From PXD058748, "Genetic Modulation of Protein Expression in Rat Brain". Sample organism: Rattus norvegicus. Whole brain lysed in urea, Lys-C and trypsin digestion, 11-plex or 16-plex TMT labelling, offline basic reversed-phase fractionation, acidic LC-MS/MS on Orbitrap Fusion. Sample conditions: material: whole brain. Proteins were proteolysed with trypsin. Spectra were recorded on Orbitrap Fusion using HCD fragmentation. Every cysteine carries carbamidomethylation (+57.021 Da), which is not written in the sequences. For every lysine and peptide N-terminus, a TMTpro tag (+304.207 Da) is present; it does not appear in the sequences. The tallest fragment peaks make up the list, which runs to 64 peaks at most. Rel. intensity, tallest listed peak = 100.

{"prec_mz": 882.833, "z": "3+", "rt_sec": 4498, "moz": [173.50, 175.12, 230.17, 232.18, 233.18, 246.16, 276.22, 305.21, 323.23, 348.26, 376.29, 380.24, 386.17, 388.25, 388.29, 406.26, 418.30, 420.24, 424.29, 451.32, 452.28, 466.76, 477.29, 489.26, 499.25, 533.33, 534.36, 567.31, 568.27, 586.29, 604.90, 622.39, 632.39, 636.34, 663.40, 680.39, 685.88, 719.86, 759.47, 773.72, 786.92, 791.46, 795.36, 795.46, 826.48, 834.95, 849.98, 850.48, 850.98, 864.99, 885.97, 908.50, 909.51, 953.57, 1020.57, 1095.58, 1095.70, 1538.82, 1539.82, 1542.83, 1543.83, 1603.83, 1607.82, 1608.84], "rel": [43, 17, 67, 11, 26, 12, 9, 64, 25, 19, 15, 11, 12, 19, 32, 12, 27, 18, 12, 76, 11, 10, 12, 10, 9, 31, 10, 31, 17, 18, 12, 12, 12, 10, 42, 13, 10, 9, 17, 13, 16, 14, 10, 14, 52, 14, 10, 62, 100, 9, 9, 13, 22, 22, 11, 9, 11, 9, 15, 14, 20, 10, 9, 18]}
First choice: IDVYHYEVDIKPDK
How sure: 99%
Modified residues: only the fixed ones | Calculated monoisotopic mass: 2645.4886 Da | Intensity explained: 24% | Organism: Rattus norvegicus | Order not fixed by the main ion series: E7-D9, P12-D13
What each peak is: 305.21 whole tag, 418.30 b1, 451.32 y1, 466.76 b5++, 533.33 b2, 604.90 y5++, 632.39 b3, 663.40 y3, 719.86 b9++, 795.46 b4, 1095.58 b6, 1095.70 y4